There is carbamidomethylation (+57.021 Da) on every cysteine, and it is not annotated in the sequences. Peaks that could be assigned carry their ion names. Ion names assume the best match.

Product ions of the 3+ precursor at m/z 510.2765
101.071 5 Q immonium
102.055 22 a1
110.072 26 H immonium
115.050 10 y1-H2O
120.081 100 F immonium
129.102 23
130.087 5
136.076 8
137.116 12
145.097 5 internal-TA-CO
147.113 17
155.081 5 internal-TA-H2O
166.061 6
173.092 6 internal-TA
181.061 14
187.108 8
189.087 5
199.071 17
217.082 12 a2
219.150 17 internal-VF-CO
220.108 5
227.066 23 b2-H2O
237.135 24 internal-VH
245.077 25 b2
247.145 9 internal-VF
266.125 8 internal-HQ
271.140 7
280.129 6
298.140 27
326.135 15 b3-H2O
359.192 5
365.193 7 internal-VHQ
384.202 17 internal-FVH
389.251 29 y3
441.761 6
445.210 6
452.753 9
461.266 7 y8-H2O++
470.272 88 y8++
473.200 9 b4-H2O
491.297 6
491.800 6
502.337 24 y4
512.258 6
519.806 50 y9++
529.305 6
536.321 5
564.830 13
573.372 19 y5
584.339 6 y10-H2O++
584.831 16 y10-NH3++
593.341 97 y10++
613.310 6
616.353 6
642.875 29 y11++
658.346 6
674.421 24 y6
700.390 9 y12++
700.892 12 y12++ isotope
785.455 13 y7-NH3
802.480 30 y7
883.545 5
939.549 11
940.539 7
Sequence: EDVFVHQTAIKKN [almost certain]
Formula: C68H109N19O21; Calculated mass: 1527.8045 Da; Bond coverage: 10 of 12

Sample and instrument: The material is from Homo sapiens. Experimental condition: strain: Jurkat; extract: K-GG peptide immunoprecipitation; method: SILAC triple labelling (light/medium/heavy), basic reversed-phase fractionation; fraction: basic reversed-phase fraction 5. Fragmentation type: HCD.